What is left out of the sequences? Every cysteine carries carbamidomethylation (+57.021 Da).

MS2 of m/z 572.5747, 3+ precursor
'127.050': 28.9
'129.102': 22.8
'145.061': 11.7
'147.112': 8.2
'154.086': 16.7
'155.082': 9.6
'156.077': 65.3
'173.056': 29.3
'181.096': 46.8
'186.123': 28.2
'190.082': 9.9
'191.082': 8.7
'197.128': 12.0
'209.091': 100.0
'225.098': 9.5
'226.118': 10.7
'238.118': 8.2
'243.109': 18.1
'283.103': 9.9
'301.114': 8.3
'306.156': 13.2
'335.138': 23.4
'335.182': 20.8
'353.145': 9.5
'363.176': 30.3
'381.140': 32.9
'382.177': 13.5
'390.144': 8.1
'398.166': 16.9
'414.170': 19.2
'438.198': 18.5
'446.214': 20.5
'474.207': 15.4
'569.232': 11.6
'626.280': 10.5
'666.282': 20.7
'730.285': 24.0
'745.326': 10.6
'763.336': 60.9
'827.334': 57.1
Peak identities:
y1	156.08
y2	243.11
y3	390.14
y7	730.29
y8	827.33
y8++	414.17
y2-H2O	225.10
y6-CH4SO	569.23
y7-CH4SO	666.28
y8-CH4SO	763.34
b2-H2O	209.09
b4-H2O	381.14
int GPA	226.12
int GDQ	301.11
int PAH	306.16
int GPAH	363.18
int PGDQ	398.17
int PPGAD	438.20
Best candidate: EPGDQGPAHPPGADM(+15.99)SH (prob. 85%)
Molecular formula: C70H102N22O27S; Calculated monoisotopic mass: 1714.7005 Da; Precursor mass error: +1.0 ppm; Share of listed intensity explained: 58%; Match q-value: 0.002; Protein: Small ribosomal subunit protein uS2m (MRPS2, Q9Y399); Taxon: Homo sapiens; Cleavage: one end was not made by the enzyme; Stretches of unproven order: E1-H9, P11-D14

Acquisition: The biological source of the sample is Homo sapiens. Sample details: run type: fraction series; strain: 143B osteosarcoma-derived cybrid; genotype: lacking mitochondrial MT-CO2 (Cox2); extract: blue-native gel slice, in-gel tryptic digest; fraction: 32. Digestion enzyme: trypsin. Peptides were fragmented with HCD and the spectra were recorded on Q Exactive.